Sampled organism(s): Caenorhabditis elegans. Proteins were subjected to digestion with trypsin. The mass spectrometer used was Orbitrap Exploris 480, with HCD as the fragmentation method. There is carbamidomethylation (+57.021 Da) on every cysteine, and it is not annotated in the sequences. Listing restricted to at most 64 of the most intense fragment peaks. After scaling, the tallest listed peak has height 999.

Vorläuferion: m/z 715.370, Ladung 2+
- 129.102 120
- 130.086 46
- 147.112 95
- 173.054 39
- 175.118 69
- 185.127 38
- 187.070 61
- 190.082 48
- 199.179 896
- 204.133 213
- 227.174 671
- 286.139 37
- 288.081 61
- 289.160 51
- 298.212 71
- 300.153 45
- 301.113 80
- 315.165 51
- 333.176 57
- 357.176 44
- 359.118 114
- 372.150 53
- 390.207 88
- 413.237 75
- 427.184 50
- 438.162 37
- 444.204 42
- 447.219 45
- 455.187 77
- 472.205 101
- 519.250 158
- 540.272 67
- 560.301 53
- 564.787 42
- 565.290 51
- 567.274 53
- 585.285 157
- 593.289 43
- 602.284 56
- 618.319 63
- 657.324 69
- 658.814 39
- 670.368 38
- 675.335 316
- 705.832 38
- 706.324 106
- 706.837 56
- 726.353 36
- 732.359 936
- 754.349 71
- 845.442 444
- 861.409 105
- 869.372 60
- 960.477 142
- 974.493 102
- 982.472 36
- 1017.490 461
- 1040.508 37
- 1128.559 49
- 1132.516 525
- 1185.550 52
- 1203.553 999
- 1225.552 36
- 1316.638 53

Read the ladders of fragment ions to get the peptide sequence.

Precursor record: m/z 715.370 | charge 2+ | neutral mass 1428.725 Da.

The y series goes from the C-terminus, and its starting value is water plus a proton (19.018):
y1 175.118: +156.100 = R
y2 289.160: +114.042 = N
y3 390.207: +101.047 = T
y4 519.250: +129.043 = E
y5 618.319: +99.069 = V
y6 675.335: +57.016 = G
y7 732.359: +57.024 = G
y8 845.442: +113.083 = L/I
y9 960.477: +115.035 = D
y10 1017.490: +57.013 = G
y11 1132.516: +115.026 = D
y12 1203.553: +71.037 = A
y13 1316.638: +113.085 = L/I
The whole peptide (MH+) lies 113.09 above the last y ion, matching L/I

b series from the N-terminal end, starting value H+ (1.007):
b2 227.174: +226.167 = perhaps L/I + L/I
b3 298.212: +71.038 = A
b4 413.237: +115.025 = D
b6 585.285: +172.048 = perhaps D + G (order unknown)

The sequence assigned to this spectrum is LLADGDLGGVETNR, and its computed mass is 1428.721 Da. Caveat: nothing in these steps tells L from I.

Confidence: high
Marked peaks:
| m/z | ion |
|---|---|
| 173.054 | internal DG |
| 175.118 | y1 |
| 185.127 | internal LA |
| 187.070 | internal AD |
| 199.179 | a2 |
| 227.174 | b2 |
| 286.139 | internal GDL |
| 288.081 | internal DGD |
| 289.160 | y2 |
| 298.212 | b3 |
| 300.153 | internal LAD |
| 357.176 | internal LADG |
| 359.118 | internal ADGD |
| 390.207 | y3 |
| 413.237 | b4 |
| 444.204 | internal VETN |
| 519.250 | y4 |
| 567.274 | b6-18 |
| 585.285 | b6 |
| 602.284 | y12^2+ |
| 618.319 | y5 |
| 657.324 | y6-18 |
| 675.335 | y6 |
| 732.359 | y7 |
| 845.442 | y8 |
| 960.477 | y9 |
| 1017.490 | y10 |
| 1132.516 | y11 |
| 1185.550 | y12-18 |
| 1203.553 | y12 |
| 1316.638 | y13 |